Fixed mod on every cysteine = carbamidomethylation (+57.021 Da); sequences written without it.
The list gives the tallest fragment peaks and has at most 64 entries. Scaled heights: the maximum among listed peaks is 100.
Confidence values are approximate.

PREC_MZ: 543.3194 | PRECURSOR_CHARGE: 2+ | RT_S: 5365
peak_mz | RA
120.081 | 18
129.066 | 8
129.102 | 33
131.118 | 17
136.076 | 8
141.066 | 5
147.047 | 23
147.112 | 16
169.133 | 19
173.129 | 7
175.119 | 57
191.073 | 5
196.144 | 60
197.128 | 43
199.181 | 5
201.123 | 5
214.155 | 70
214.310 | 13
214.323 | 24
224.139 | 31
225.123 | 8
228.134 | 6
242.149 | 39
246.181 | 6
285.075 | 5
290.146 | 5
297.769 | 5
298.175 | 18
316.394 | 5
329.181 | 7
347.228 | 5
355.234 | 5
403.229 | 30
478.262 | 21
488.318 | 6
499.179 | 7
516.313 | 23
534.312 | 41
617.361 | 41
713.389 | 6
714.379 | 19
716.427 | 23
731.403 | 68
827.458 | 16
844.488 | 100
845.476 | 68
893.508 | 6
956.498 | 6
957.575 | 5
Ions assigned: 175.12 (y1+), 214.16 (a2+), 224.14 (b2-H2O+), 225.12 (b2-NH3+), 228.13 (internal IN), 242.15 (b2+), 290.15 (y2+), 329.18 (internal INT), 355.23 (b3+), 403.23 (y3+), 516.31 (y4+), 534.31 (precursor-H2O++), 617.36 (y5+), 713.39 (y6-H2O+), 714.38 (y6-NH3+), 731.40 (y6+), 827.46 (y7-NH3+), 844.49 (y7+), 893.51 (b8-H2O+), 957.58 (y8+)
ID: QIINTIIDR (confidence 0.99)
Calculated mass: 1084.6241 Da
Mass error: +0.2 ppm
Bonds covered: 8 of 8
Source protein: Alpha collagen-like protein (M1RYL0)
Protein positions: 659-667
Protein's organism: Stylophora pistillata
Precursor neutral mass: 1084.624 Da
Order taken from the database: none

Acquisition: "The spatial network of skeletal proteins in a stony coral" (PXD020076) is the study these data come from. organism=Stylophora pistillata. Conditions of this sample: material: skeleton (cleaned skeletal powder); treatment: BS3 cross-linking; extract: EDTA-soluble skeletal organic matrix. The sample was digested using trypsin. The measurements were made on Q Exactive HF.